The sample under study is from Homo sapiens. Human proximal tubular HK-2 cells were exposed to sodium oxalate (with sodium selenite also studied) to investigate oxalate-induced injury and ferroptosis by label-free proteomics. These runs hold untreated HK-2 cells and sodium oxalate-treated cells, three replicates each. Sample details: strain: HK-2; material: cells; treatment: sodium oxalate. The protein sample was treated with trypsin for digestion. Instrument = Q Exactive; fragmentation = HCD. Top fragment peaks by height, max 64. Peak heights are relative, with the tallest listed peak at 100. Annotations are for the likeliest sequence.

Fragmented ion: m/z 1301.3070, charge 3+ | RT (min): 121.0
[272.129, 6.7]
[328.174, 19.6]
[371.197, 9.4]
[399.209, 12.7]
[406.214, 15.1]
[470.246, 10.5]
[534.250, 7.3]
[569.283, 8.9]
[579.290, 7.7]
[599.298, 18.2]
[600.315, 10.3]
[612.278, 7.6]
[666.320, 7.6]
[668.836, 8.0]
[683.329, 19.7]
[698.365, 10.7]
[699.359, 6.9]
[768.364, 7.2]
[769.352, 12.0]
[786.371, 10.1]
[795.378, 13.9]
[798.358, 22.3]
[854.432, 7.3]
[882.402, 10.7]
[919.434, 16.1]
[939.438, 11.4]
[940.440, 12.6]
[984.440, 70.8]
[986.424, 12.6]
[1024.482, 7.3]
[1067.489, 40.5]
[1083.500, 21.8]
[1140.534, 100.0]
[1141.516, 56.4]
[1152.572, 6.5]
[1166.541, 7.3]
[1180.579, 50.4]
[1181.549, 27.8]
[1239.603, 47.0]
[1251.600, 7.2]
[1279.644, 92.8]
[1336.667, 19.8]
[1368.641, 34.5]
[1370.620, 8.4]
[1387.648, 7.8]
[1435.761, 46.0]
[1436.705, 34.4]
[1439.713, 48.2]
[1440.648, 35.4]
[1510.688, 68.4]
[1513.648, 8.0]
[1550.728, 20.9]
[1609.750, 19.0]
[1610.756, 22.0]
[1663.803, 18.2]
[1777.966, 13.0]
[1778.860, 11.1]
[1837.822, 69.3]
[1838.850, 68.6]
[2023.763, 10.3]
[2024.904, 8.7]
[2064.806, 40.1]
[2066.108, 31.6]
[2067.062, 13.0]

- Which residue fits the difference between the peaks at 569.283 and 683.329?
  Observed 114.046, residue mass 114.043, matched to asparagine (N).

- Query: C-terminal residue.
  Lysine (K)

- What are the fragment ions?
  y3 +C[Carbamidomethyl]VK at 406.214 | y4 +Y at 569.283 | y5 +N at 683.329 | y6 +D at 798.358 | y7 +W at 984.440 | y8 +V at 1083.500 | y9 +G at 1140.534 | y10 +V at 1239.603 | y11 +E at 1368.641 | y13 +AA at 1510.688 | y14 +V at 1609.750 | y16^2 +PM at 919.434 | b5 at 579.290 | b6 +S at 666.320 | b7 +E at 795.378 | b8 +S at 882.402 | b9 +G at 939.438 | b10 +Q at 1067.489 | b10^2 at 534.250 | b11 +L at 1180.579 | b12 +V at 1279.644 | b13 +G at 1336.667 | b13^2 at 668.836 | b14 +V at 1435.761 | b15 +D at 1550.728 | b16 +L at 1663.803 | b20-NH3^2 at 1024.482 | a11 at 1152.572 | internal GVD at 272.129 | internal PMV at 328.174 | internal VGVD at 371.197 | internal PMVA at 399.209 | internal PMVAA at 470.246 | b9 M+1 at 940.440 | y14 M+1 at 1610.756

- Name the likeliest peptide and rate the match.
  IQAEHSESGQLVGVDLNTGEPMVAAEVGVWDNYC[Carbamidomethyl]VK
Match probability: 0.99

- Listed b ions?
  b5, b6, b7, b8, b9, b10, b11, b12, b13, b14, b15 and b16.

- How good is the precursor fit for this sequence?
  The expected m/z is 1301.2839, making the error +17.8 ppm.

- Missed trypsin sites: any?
  It has none.

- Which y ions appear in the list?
  y3, y4, y5, y6, y7, y8, y9, y10, y11, y13, y14 and y16.